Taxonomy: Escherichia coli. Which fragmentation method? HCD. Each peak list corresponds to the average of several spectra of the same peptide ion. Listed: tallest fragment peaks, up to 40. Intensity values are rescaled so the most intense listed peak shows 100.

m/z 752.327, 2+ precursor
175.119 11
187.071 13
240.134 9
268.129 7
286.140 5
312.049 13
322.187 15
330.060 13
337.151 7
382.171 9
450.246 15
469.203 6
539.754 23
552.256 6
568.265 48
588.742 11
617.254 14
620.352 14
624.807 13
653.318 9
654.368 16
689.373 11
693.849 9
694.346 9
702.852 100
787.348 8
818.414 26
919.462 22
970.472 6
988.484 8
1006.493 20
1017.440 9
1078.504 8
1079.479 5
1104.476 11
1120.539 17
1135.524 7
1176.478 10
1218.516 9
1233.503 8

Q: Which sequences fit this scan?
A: EGVNSTES[Phospho]GLQFR (99%)

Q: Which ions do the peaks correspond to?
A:
y7-H3PO4	818.414
y8-H3PO4	919.462
y9-H3PO4	1006.493
y10-H3PO4	1120.539
y3	450.246
y2	322.187
y5	620.352
b2	187.071
y1	175.119
y9	1104.476
y6-H3PO4	689.373
y8	1017.440
y10	1218.516
b4-H2O	382.171
y6	787.348
b3-H2O	268.129
b5-H2O	469.203
b3	286.140

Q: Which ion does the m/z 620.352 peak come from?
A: The peak at m/z 620.352 is assigned to y5, which represents the last 5 residues (GLQFR), charge 1+.

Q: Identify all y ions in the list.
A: y1, y2, y3, y5, y6, y8, y9 and y10.

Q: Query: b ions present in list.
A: b2 and b3.

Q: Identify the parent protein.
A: FKBP-type 22 kDa peptidyl-prolyl cis-trans isomerase (fklB, P0A9L3), residues 95 to 107.